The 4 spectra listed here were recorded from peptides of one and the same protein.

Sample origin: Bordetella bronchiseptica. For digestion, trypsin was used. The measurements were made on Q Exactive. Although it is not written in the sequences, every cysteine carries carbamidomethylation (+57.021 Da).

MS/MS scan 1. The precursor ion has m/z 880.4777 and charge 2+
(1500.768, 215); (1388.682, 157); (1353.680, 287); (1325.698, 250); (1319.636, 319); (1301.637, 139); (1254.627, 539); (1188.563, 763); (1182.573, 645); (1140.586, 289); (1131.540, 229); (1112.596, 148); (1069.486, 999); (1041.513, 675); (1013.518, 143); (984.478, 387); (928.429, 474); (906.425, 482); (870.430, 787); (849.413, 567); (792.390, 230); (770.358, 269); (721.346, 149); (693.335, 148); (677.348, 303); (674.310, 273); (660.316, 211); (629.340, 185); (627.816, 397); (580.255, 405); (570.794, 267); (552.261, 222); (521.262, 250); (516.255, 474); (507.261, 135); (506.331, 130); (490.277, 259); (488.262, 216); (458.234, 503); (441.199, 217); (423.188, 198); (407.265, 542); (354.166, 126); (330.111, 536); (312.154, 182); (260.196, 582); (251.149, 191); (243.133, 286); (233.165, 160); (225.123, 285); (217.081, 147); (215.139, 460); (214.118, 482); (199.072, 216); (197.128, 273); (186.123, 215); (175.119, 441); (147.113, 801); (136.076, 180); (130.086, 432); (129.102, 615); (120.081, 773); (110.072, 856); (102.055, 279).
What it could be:
#1 RPLCQDTGIVNVFLK 0.99
Assignments:
imm F 120.081
y1-H2O 129.102
y1-NH3 130.086
y1 147.113
y2 260.196
y3 407.265
y4 506.331
b9(2+) 521.262
b10(2+) 570.794
b11(2+) 627.816
b12(2+) 677.348
b6 770.358
b8 928.429
a9 1013.518
b9 1041.513
b10 1140.586
b11 1254.627
a12 1325.698
b12 1353.680
b13 1500.768

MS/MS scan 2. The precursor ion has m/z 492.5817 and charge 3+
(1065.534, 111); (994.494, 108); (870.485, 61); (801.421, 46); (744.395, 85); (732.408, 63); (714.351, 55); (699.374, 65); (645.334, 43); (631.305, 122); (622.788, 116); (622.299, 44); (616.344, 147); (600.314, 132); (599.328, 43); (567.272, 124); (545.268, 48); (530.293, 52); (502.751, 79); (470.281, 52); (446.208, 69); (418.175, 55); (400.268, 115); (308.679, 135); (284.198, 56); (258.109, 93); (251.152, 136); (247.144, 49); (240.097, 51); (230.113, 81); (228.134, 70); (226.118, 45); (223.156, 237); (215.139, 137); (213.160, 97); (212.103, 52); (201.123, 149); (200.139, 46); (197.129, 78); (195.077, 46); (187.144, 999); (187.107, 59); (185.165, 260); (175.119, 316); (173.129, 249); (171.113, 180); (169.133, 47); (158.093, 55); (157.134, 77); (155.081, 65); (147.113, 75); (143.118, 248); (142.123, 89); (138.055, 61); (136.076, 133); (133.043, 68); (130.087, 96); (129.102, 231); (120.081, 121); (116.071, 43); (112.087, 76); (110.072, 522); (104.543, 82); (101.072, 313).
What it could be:
#1 TLQELCDEGVRR 0.99
Assignments:
imm Q 101.072
imm R-NH3 112.087
imm C(cam) 133.043
y1-NH3 158.093
y1 175.119
a2 187.144
b2-H2O 197.129
b2 215.139
y5(2+) 308.679
y7(2+) 446.208
y4-NH3 470.281
y8(2+) 502.751
y9(2+) 567.272
y5-NH3 599.328
y10-H2O(2+) 622.299
y10-NH3(2+) 622.788
y10(2+) 631.305
y6-NH3 714.351

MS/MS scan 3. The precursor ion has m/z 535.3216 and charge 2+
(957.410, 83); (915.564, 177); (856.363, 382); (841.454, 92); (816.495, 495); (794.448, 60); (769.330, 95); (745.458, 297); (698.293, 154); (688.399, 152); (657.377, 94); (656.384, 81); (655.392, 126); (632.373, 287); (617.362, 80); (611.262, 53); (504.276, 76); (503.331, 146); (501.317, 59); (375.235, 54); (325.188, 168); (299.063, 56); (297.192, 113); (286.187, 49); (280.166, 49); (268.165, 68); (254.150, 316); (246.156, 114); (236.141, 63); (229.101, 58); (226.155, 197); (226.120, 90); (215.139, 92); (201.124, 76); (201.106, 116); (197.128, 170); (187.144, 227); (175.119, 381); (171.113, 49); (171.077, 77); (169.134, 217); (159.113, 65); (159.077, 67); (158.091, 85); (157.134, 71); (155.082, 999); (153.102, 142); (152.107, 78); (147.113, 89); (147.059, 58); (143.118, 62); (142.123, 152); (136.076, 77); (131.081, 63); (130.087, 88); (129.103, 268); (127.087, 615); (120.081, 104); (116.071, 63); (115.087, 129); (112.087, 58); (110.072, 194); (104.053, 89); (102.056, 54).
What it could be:
#1 GPVAIESIRK 0.99
Assignments:
imm E 102.056
imm R-NH3 112.087
a2 127.087
y1-H2O 129.103
y1-NH3 130.087
int. VA-CO 143.118
y1 147.113
b2 155.082
int. PV-CO 169.134
int. VA 171.113
int. PV 197.128
int. SI 201.124
a3 226.155
b3-H2O 236.141
b3 254.150
int. PVA 268.165
y2-NH3 286.187
a4 297.192
b4 325.188
y4 503.331
y5 632.373
y6 745.458
y7 816.495
y8 915.564

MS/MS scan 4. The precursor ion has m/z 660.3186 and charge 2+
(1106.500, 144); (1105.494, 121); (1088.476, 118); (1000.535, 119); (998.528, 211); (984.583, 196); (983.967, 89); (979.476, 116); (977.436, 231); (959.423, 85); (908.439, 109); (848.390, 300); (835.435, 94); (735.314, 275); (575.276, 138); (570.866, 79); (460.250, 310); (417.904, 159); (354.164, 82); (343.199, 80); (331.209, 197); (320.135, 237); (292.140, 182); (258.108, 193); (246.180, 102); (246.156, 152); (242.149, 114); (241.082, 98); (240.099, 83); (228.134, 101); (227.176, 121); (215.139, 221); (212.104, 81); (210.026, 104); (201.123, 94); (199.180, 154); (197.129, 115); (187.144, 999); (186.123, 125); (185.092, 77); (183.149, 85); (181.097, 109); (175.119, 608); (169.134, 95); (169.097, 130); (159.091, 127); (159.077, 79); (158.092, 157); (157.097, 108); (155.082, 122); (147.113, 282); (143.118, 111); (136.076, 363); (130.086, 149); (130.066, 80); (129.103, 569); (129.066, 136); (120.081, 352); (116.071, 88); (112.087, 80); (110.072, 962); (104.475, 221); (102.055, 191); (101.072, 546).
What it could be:
#1 TLQELCDEGVR 0.99
Assignments:
imm Q 101.072
imm E 102.055
imm R-NH3 112.087
y1-NH3 158.092
y1 175.119
a2 187.144
b2-H2O 197.129
b2 215.139
y3 331.209
b3 343.199
y4 460.250
y5 575.276
y6 735.314
y7 848.390
y8-H2O 959.423
y8 977.436
y9-NH3 1088.476
y9 1105.494
y9 isotope 1106.500

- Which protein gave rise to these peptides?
  Fumarate hydratase class I (L490_3902, A0ABR4RAP3).

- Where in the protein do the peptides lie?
  RPLCQDTGIVNVFLK (83-97), TLQELCDEGVR (109-119), TLQELCDEGVRR (109-120), GPVAIESIRK (440-449).

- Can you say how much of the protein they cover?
  37 of 526 residues (7%).